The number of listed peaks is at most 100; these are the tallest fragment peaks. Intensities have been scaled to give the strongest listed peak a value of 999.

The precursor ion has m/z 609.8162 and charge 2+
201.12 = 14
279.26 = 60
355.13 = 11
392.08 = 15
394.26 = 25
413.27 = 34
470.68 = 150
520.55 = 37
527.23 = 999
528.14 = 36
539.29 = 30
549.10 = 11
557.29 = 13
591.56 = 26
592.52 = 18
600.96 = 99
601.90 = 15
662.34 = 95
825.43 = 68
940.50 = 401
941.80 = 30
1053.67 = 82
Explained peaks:
  279.26 y2
  394.26 y3
  539.29 y4-H2O
  557.29 y4
  591.56 b3
  600.96 precursor-H2O(2+)
  662.34 b4
  825.43 b5
  940.50 b6
  1053.67 b7
Putative peptide: [+229.1629]-VDFAYDLF 0.99
Modifications: a TMT 6/10/11-plex tag on the N-terminus
Formula: C57[13C]4H84N9[15N]O16
Intensity explained: 40%
Cleavages seen: 5 of 7
Observed mass: 1217.618 Da
Order not shown by the fragments: V1-F3

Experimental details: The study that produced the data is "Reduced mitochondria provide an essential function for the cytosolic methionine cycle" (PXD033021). Species of origin: Paratrimastix pyriformis. Experimental condition: material: cells; tmt channels: differential centrifugation subcellular fractions (LOPIT). Digestion: trypsin. Peptides were fragmented with CID and the spectra were recorded on Orbitrap Fusion. The fragment scans are low resolution (about ±0.5 m/z).